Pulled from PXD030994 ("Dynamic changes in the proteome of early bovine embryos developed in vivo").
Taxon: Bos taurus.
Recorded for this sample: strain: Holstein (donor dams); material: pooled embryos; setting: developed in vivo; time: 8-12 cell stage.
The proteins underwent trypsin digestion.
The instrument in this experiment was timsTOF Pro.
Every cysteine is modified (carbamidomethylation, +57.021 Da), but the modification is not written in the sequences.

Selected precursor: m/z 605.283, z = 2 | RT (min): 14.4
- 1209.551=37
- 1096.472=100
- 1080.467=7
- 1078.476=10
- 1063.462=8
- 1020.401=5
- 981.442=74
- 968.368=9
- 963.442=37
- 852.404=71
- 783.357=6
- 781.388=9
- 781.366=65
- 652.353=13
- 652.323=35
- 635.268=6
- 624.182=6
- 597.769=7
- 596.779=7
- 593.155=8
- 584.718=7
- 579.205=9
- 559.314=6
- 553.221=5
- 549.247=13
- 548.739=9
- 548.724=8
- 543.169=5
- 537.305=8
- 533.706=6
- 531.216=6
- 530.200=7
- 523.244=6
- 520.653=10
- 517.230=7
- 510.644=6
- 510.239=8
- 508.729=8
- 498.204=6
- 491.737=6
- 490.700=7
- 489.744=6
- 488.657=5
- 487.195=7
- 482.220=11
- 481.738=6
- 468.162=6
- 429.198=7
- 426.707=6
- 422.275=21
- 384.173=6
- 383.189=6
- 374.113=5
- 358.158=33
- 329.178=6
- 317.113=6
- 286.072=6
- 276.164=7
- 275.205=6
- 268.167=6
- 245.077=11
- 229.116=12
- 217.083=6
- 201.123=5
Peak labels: 201.12 a2, 229.12 b2, 245.08 int DE, 275.21 y2, 358.16 b3, 422.28 y3, 426.71 y7^2, 429.20 b4, 482.22 y8-H2O^2, 537.31 y4, 548.74 y9^2, 596.78 p-NH3^2, 652.32 y5, 781.37 y6, 852.40 y7, 963.44 y8-H2O, 981.44 y8, 1063.46 b9, 1078.48 y9-H2O, 1096.47 y9, 1209.55 p
Rank 1: LDEAEDDFKK
Assignment confidence: 99%
Alternative assignments: -
Modified residues: none; Formula: C52H80N12O21; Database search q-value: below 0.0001; From protein: DnaJ homolog subfamily C member 3 (DNAJC3, Q27968); Position in protein: 121-130; Protein's organism: Bos taurus